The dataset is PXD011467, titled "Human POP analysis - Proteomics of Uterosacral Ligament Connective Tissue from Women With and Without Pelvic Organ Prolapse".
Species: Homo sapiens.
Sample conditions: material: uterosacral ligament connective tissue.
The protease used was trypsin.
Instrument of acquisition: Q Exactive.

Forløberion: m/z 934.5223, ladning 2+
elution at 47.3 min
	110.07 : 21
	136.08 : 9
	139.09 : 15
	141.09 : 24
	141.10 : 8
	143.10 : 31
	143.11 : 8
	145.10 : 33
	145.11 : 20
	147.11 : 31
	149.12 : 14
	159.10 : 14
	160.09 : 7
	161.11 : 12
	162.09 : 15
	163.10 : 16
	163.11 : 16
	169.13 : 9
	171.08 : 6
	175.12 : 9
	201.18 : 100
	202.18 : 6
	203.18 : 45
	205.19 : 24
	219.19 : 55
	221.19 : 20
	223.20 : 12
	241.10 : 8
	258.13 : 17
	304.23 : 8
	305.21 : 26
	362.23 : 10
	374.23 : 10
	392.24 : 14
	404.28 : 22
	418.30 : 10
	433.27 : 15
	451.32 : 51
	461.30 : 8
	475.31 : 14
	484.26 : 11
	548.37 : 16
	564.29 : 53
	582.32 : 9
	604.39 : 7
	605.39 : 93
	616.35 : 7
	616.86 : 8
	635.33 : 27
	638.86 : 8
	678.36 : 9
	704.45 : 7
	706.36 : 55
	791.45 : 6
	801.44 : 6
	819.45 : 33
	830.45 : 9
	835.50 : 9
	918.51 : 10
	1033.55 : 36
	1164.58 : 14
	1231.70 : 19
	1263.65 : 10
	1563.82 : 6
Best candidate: (+304.21)-SGDAAIVDMVPGK(+304.21)
Certainty: near certain
Mods: an iTRAQ 8-plex tag on the N-terminus and an iTRAQ 8-plex tag on K13
Molecular formula: C67[13C]14H138N20[15N]2O25S
Calculated monoisotopic mass: 1867.0335 Da
Observed mass: 1867.030 Da
Stretches of unproven order: G2-D3, P11-G12
Explained peaks:
	110.07 : 21 = none
	136.08 : 9 = none
	139.09 : 15 = none
	141.09 : 24 = none
	141.10 : 8 = none
	143.10 : 31 = none
	143.11 : 8 = none
	145.10 : 33 = none
	145.11 : 20 = none
	147.11 : 31 = none
	149.12 : 14 = none
	159.10 : 14 = none
	160.09 : 7 = none
	161.11 : 12 = none
	162.09 : 15 = none
	163.10 : 16 = none
	163.11 : 16 = none
	169.13 : 9 = none
	171.08 : 6 = none
	175.12 : 9 = none
	201.18 : 100 = none
	202.18 : 6 = none
	203.18 : 45 = none
	205.19 : 24 = none
	219.19 : 55 = none
	221.19 : 20 = none
	223.20 : 12 = none
	241.10 : 8 = none
	258.13 : 17 = none
	304.23 : 8 = none
	305.21 : 26 = whole tag
	362.23 : 10 = none
	374.23 : 10 = none
	392.24 : 14 = b1
	404.28 : 22 = none
	418.30 : 10 = none
	433.27 : 15 = none
	451.32 : 51 = y1
	461.30 : 8 = none
	475.31 : 14 = none
	484.26 : 11 = none
	548.37 : 16 = none
	564.29 : 53 = b3
	582.32 : 9 = none
	604.39 : 7 = none
	605.39 : 93 = y3
	616.35 : 7 = none
	616.86 : 8 = none
	635.33 : 27 = b4
	638.86 : 8 = none
	678.36 : 9 = a5
	704.45 : 7 = y4
	706.36 : 55 = b5
	791.45 : 6 = a6
	801.44 : 6 = b6-H2O
	819.45 : 33 = b6
	830.45 : 9 = none
	835.50 : 9 = y5
	918.51 : 10 = b7
	1033.55 : 36 = b8
	1164.58 : 14 = b9
	1231.70 : 19 = none
	1263.65 : 10 = b10
	1563.82 : 6 = none